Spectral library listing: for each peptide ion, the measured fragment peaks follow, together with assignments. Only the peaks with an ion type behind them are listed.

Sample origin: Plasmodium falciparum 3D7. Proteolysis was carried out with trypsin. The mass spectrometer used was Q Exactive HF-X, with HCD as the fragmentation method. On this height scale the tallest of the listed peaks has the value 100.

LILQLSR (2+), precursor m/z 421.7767
mz[729.459]=5 "y6",
mz[616.378]=48 "y5",
mz[503.294]=15 "y4",
mz[375.237]=11 "y3",
mz[227.176]=17 "b2",
mz[199.181]=60 "a2",
mz[175.120]=9 "y1",
mz[86.097]=100 "immonium L/I"
Confidence: firm

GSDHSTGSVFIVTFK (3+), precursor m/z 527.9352
mz[975.424]=8 "b10",
mz[957.409]=3 "b10-H2O",
mz[828.350]=15 "b9",
mz[810.341]=19 "b9-H2O",
mz[800.351]=2 "a9",
mz[754.452]=35 "y6",
mz[729.280]=24 "b8",
mz[711.270]=31 "b8-H2O",
mz[642.248]=9 "b7",
mz[624.235]=5 "b7-H2O",
mz[607.382]=37 "y5",
mz[585.230]=5 "b6",
mz[567.216]=4 "b6-H2O",
mz[494.299]=46 "y4",
mz[484.177]=7 "b5",
mz[476.290]=4 "y4-H2O",
mz[461.277]=4 "internal FIVT",
mz[397.146]=6 "b4",
mz[395.230]=35 "y3",
mz[369.156]=5 "a4",
mz[294.182]=28 "y2",
mz[261.160]=15 "internal FI",
mz[233.165]=28 "internal FI-CO",
mz[213.160]=14 "internal IV",
mz[201.124]=7 "internal VT",
mz[185.165]=23 "internal IV-CO",
mz[147.113]=22 "y1",
mz[130.087]=10 "y1-NH3",
mz[129.103]=23 "y1-H2O",
mz[120.081]=100 "immonium F",
mz[110.072]=8 "immonium H"
Confidence: firm

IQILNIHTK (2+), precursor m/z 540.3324
mz[838.503]=6 "y7",
mz[725.418]=4 "y6",
mz[612.349]=2 "y5",
mz[475.281]=2 "y8-NH3(2+)",
mz[385.217]=3 "y3",
mz[242.151]=10 "b2",
mz[147.113]=18 "y1",
mz[129.103]=27 "y1-H2O",
mz[86.097]=100 "immonium L/I",
mz[84.082]=16 "immonium K-NH3",
mz[84.045]=6 "immonium Q-NH3"
Confidence: firm

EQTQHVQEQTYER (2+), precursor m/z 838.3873
mz[1418.657]=17 "y11",
mz[1191.550]=22 "b10-H2O",
mz[1189.556]=73 "y9",
mz[1052.507]=90 "y8",
mz[953.431]=100 "y7",
mz[935.412]=9 "y7-H2O",
mz[829.885]=49 "prec-NH3(2+)",
mz[829.381]=42 "prec-H2O(2+)",
mz[825.368]=30 "y6",
mz[723.339]=20 "b6",
mz[709.829]=13 "y11(2+)",
mz[705.329]=11 "b6-H2O",
mz[696.329]=22 "y5",
mz[624.273]=32 "b5",
mz[606.262]=36 "b5-H2O",
mz[596.280]=28 "b10-H2O(2+)",
mz[595.282]=20 "y9(2+)",
mz[568.276]=21 "y4",
mz[467.226]=11 "y3",
mz[367.174]=13 "internal TQH",
mz[341.148]=22 "b3-H2O",
mz[258.109]=22 "b2",
mz[240.098]=32 "b2-H2O",
mz[230.114]=14 "a2",
mz[175.119]=40 "y1",
mz[136.076]=8 "immonium Y"
Confidence: firm

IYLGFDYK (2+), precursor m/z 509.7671
mz[742.383]=9 "y6",
mz[629.294]=6 "y5",
mz[572.273]=4 "y4",
mz[481.247]=13 "internal YLGF",
mz[320.126]=3 "internal GFD",
mz[310.176]=11 "y2",
mz[277.154]=6 "b2",
mz[249.160]=25 "a2",
mz[147.113]=13 "y1",
mz[136.076]=52 "immonium Y",
mz[129.103]=23 "y1-H2O",
mz[120.082]=23 "immonium F",
mz[86.097]=100 "immonium L/I",
mz[84.082]=15 "immonium K-NH3"
Confidence: firm